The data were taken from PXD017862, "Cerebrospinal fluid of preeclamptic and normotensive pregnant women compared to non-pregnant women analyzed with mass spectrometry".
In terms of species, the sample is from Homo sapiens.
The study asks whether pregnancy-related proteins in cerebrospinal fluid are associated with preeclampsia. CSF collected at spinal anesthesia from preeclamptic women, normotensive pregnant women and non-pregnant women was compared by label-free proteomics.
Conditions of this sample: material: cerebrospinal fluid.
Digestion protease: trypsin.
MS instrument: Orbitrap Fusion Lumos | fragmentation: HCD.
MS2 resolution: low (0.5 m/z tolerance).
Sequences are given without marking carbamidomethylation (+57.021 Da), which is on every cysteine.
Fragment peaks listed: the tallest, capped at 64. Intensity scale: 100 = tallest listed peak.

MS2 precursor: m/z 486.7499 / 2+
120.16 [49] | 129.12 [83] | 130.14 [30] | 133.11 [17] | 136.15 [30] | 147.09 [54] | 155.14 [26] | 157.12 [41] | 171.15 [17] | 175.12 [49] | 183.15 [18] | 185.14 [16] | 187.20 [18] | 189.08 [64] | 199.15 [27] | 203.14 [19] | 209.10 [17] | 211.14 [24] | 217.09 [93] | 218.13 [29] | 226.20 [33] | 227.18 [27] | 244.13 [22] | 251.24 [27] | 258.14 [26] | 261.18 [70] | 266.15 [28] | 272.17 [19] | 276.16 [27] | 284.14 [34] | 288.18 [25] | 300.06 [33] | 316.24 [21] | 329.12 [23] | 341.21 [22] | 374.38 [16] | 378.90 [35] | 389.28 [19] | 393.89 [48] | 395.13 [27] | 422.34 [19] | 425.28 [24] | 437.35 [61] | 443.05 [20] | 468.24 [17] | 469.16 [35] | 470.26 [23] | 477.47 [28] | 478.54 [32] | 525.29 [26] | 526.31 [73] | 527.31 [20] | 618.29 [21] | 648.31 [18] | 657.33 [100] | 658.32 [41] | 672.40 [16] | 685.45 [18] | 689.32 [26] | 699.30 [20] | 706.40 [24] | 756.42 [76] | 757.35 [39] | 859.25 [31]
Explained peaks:
175.12	y1
425.28	y3
526.31	y4
657.33	y5
756.42	y6
378.90	y6²⁺
217.09	b2
316.24	b3
157.12	y1-H2O
199.15	b2-H2O
189.08	a2
288.18	y2 or a3
527.31	y4 M+1
658.32	y5 M+1
757.35	y6 M+1
Candidate: SQ(deam)VMTHLR [secure]
Chemical formula: C40H69N13O13S; Protein: Amyloid-beta precursor protein (APP, P05067); Taxon: Homo sapiens; Measured neutral mass: 971.485 Da; Order taken from the database: S1-Q2, H6-L7